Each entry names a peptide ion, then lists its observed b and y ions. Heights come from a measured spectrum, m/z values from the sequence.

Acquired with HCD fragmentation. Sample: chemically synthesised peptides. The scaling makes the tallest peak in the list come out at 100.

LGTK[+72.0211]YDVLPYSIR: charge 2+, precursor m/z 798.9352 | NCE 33
{171.113, 8.03%} = b2+
{175.119, 20.20%} = y1+
{272.160, 4.56%} = b3+
{288.203, 4.20%} = y2+
{375.235, 6.01%} = y3+
{472.277, 4.75%} = b4+
{538.298, 2.33%} = y4+
{635.351, 100.00%} = y5+
{663.359, 1.20%} = y10++
{748.435, 45.83%} = y6+
{750.367, 3.92%} = b6+
{847.504, 40.60%} = y7+
{849.435, 1.69%} = b7+
{962.519, 74.71%} = b8+
{962.531, 74.71%} = y8+
{1125.594, 95.75%} = y9+
{1325.710, 13.56%} = y10+
{1426.758, 2.65%} = y11+
{1483.779, 3.22%} = y12+

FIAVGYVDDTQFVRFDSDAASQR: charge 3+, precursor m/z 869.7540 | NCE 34
{175.119, 22.99%} = y1+
{261.160, 88.13%} = b2+
{303.178, 3.14%} = y2+
{332.197, 62.40%} = b3+
{390.210, 2.82%} = y3+
{431.265, 3.00%} = b4+
{461.247, 2.28%} = y4+
{532.284, 57.03%} = y5+
{576.773, 5.87%} = y10++
{626.307, 2.15%} = y11++
{699.842, 2.98%} = y12++
{734.343, 34.77%} = y7+
{763.871, 4.78%} = y13++
{814.395, 45.97%} = y14++
{849.370, 5.12%} = y8+
{871.908, 34.84%} = y15++
{929.422, 32.30%} = y16++
{978.956, 36.08%} = y17++
{980.472, 12.76%} = b9+
{980.976, 3.75%} = b17++
{996.438, 7.24%} = y9+
{1060.488, 27.47%} = y18++
{1088.998, 100.00%} = y19++
{1138.533, 32.54%} = y20++
{1152.539, 3.41%} = y10+
{1174.051, 61.18%} = y21++

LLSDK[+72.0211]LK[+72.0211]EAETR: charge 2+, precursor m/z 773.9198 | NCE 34
{175.119, 99.85%} = y1+
{227.175, 100.00%} = b2+
{276.167, 32.18%} = y2+
{314.207, 16.89%} = b3+
{405.209, 13.38%} = y3+
{476.246, 21.30%} = y4+
{605.289, 25.15%} = y5+
{805.405, 11.54%} = y6+
{918.489, 17.92%} = y7+

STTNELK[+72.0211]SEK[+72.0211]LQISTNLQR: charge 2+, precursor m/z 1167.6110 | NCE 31
{175.119, 33.18%} = y1+
{189.087, 3.15%} = b2+
{290.135, 2.04%} = b3+
{303.178, 18.29%} = y2+
{404.178, 3.67%} = b4+
{416.262, 10.10%} = y3+
{530.305, 20.62%} = y4+
{533.220, 29.59%} = b5+
{631.352, 37.23%} = y5+
{646.304, 9.53%} = b6+
{718.384, 100.00%} = y6+
{831.468, 51.27%} = y7+
{844.963, 8.20%} = y13++
{846.420, 22.89%} = b7+
{933.452, 8.06%} = b8+
{959.527, 71.58%} = y8+
{1062.495, 5.15%} = b9+
{1072.611, 54.00%} = y9+
{1262.611, 2.98%} = b10+
{1272.727, 29.03%} = y10+
{1375.695, 10.44%} = b11+
{1401.770, 15.80%} = y11+
{1488.802, 48.36%} = y12+
{1616.838, 8.42%} = b13+
{1688.918, 18.36%} = y13+
{1802.002, 3.82%} = y14+
{1931.044, 0.79%} = y15+

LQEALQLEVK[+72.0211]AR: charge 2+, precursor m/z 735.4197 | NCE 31
{175.119, 47.95%} = y1+
{242.150, 100.00%} = b2+
{246.156, 13.66%} = y2+
{371.193, 49.07%} = b3+
{442.230, 43.73%} = b4+
{446.272, 17.46%} = y3+
{458.267, 4.39%} = y7++
{545.341, 30.93%} = y4+
{555.314, 18.08%} = b5+
{612.845, 1.68%} = b10++
{674.383, 58.45%} = y5+
{683.372, 5.75%} = b6+
{787.467, 74.80%} = y6+
{796.456, 2.17%} = b7+
{915.526, 86.52%} = y7+
{1028.610, 66.85%} = y8+
{1099.647, 53.71%} = y9+
{1224.683, 1.45%} = b10+
{1228.690, 75.98%} = y10+

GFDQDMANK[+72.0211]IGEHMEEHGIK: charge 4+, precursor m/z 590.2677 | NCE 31
{147.113, 54.10%} = y1+
{205.097, 58.15%} = b2+
{227.642, 0.83%} = y4++
{260.197, 8.67%} = y2+
{292.164, 2.70%} = y5++
{317.218, 13.45%} = y3+
{320.124, 19.68%} = b3+
{422.205, 3.61%} = y7++
{448.183, 5.14%} = b4+
{454.277, 15.22%} = y4+
{490.735, 32.57%} = y8++
{493.914, 10.35%} = y12+++
{531.928, 7.44%} = y13+++
{555.256, 14.81%} = y9++
{563.210, 21.84%} = b5+
{583.320, 5.67%} = y5+
{583.767, 100.00%} = y10++
{599.287, 4.95%} = y15+++
{637.629, 2.92%} = y16+++
{640.309, 88.67%} = y11++
{694.250, 5.68%} = b6+
{712.362, 26.25%} = y6+
{718.658, 1.51%} = y18+++
{740.367, 85.99%} = y12++
{765.287, 4.39%} = b7+
{797.388, 47.56%} = y13++
{832.907, 54.44%} = y14++
{843.403, 19.12%} = y7+
{879.330, 2.46%} = b8+
{888.372, 0.44%} = b15++
{898.427, 13.99%} = y15++
{955.940, 15.01%} = y16++
{980.462, 8.48%} = y8+
{1021.423, 4.57%} = b17++
{1079.446, 1.57%} = b9+
{1109.504, 4.85%} = y9+
{1166.526, 37.08%} = y10+
{1279.610, 6.67%} = y11+

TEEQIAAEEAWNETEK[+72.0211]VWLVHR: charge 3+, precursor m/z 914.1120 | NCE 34
{175.119, 100.00%} = y1+
{231.098, 65.97%} = b2+
{312.178, 31.32%} = y2+
{360.140, 21.09%} = b3+
{411.246, 16.74%} = y3+
{488.199, 18.79%} = b4+
{524.330, 19.86%} = y4+
{710.410, 41.92%} = y5+
{809.478, 20.04%} = y6+
{1009.594, 15.04%} = y7+
{1239.684, 19.56%} = y9+
{1482.770, 26.68%} = y11+
{1668.849, 17.04%} = y12+

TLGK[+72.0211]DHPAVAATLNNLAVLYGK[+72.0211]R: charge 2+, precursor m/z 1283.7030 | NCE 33
{175.119, 23.75%} = y1+
{432.257, 14.95%} = y3+
{587.304, 17.19%} = b5+
{595.320, 28.66%} = y4+
{708.404, 33.01%} = y5+
{724.362, 84.91%} = b6+
{807.472, 14.58%} = y6+
{878.509, 18.95%} = y7+
{892.452, 40.62%} = b8+
{991.521, 33.64%} = b9+
{1062.558, 20.91%} = b10+
{1105.636, 10.18%} = y9+
{1176.637, 15.78%} = y21++
{1219.679, 13.89%} = y10+
{1332.763, 18.42%} = y11+
{1433.811, 25.90%} = y12+
{1504.848, 28.42%} = y13+
{1575.885, 53.42%} = y14+
{1674.954, 23.49%} = y15+
{1745.991, 10.71%} = y16+
{1843.044, 100.00%} = y17+

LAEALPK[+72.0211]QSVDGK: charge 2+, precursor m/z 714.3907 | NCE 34
{147.113, 2.77%} = y1+
{185.128, 31.86%} = b2+
{204.134, 7.32%} = y2+
{314.171, 24.11%} = b3+
{319.161, 8.03%} = y3+
{385.208, 27.42%} = b4+
{417.222, 1.33%} = y7++
{418.230, 2.16%} = y4+
{462.263, 1.01%} = b8++
{465.748, 16.13%} = y8++
{498.292, 1.95%} = b5+
{505.262, 9.91%} = y5+
{522.290, 1.81%} = y9++
{633.320, 7.92%} = y6+
{833.436, 6.91%} = y7+
{930.489, 100.00%} = y8+
{1043.573, 14.18%} = y9+
{1114.610, 7.78%} = y10+
{1243.653, 4.91%} = y11+
{1314.690, 1.45%} = y12+

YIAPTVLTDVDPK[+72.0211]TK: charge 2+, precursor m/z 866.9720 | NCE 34
{147.113, 14.33%} = y1+
{248.160, 5.72%} = y2+
{277.155, 28.91%} = b2+
{348.192, 6.56%} = b3+
{545.329, 100.00%} = y4+
{660.356, 10.31%} = y5+
{693.380, 5.12%} = y12++
{759.425, 8.94%} = y6+
{874.452, 15.12%} = y7+
{975.499, 41.92%} = y8+
{1088.583, 32.62%} = y9+
{1187.652, 15.58%} = y10+
{1288.699, 9.25%} = y11+
{1385.752, 19.92%} = y12+
{1456.789, 5.70%} = y13+

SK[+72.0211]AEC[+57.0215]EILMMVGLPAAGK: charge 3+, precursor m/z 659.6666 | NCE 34
{147.113, 86.43%} = y1+
{180.100, 18.87%} = b3++
{204.134, 21.48%} = y2+
{275.171, 18.52%} = y3+
{359.193, 16.78%} = b3+
{443.261, 100.00%} = y5+
{613.367, 72.80%} = y7+
{712.435, 49.73%} = y8+
{843.476, 27.17%} = y9+

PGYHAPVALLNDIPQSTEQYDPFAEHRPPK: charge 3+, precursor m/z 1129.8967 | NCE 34
{147.113, 15.30%} = y1+
{155.081, 8.87%} = b2+
{244.166, 18.54%} = y2+
{341.218, 31.47%} = y3+
{397.203, 6.45%} = b8++
{455.204, 28.69%} = b4+
{497.319, 21.55%} = y4+
{526.241, 65.72%} = b5+
{539.793, 28.56%} = y9++
{624.822, 8.02%} = b12++
{634.378, 24.16%} = y5+
{681.364, 11.46%} = b13++
{722.362, 9.17%} = b7+
{793.399, 12.79%} = b8+
{834.458, 16.70%} = y7+
{906.483, 17.33%} = b9+
{1013.984, 22.56%} = y17++
{1019.567, 10.04%} = b10+
{1078.579, 100.00%} = y9+
{1193.606, 10.80%} = y10+
{1241.604, 9.74%} = y21++
{1248.637, 32.81%} = b12+
{1361.721, 22.45%} = b13+